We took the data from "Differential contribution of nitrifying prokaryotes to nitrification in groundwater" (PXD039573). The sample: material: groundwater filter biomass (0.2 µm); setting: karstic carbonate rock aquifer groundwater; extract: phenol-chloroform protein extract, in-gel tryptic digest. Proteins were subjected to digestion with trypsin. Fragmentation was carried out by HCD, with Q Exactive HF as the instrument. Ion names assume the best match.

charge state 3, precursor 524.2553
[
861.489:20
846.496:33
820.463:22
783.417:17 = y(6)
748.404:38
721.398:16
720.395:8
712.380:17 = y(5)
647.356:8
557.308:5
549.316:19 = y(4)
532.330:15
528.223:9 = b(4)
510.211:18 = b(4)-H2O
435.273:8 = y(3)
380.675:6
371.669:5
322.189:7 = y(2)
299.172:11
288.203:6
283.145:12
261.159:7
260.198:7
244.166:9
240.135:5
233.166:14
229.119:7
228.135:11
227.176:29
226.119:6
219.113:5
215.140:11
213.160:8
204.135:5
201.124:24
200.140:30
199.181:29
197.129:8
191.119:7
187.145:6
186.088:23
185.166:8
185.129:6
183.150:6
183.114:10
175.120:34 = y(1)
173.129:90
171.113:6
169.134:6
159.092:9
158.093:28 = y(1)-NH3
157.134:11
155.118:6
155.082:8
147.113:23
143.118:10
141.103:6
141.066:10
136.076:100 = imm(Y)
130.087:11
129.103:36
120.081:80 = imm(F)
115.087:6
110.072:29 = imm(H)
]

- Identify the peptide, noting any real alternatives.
  EFHNPYAYNLFR
Certainty: 0.99